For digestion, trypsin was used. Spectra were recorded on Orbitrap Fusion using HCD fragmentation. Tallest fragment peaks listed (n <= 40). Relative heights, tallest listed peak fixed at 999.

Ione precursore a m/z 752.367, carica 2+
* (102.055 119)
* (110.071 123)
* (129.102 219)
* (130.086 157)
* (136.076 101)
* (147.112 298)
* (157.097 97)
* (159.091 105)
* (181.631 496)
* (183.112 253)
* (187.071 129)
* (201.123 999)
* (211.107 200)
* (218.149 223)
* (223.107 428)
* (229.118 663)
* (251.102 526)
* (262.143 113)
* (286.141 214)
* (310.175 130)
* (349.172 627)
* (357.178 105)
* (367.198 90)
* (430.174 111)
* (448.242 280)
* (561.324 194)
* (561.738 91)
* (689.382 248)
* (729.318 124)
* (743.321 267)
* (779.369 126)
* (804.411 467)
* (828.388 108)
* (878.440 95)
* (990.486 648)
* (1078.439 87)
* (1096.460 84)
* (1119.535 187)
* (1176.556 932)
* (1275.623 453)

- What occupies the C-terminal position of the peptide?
  Lysine, written K.

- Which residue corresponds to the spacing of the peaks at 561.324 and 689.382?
  The difference is 128.058, which corresponds to glutamine (Q), residue mass 128.059.

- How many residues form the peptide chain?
  It has 13 residues.

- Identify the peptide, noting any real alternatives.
  * EVVGEWDQLVSDK (0.99)

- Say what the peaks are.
  201.123 [a2]; 1176.556 [y10]; 229.118 [b2]; 990.486 [y8]; 349.172 [y3]; 804.411 [y7]; 1275.623 [y11]; 147.112 [y1]; 448.242 [y4]; 689.382 [y6]; 129.102 [y1-18]; 286.141 [int(VGE)]; 211.107 [b2-18]; 561.324 [y5]; 1119.535 [y9]; 130.086 [y1-17]; 310.175 [b3-18]; 187.071 [int(GE)]; 102.055 [a1]; 262.143 [y2]; 430.174 [int(WDQ)]; 357.178 [int(DQL)]; 159.091 [immonium W]; 157.097 [int(VG)]; 367.198 [b4-18]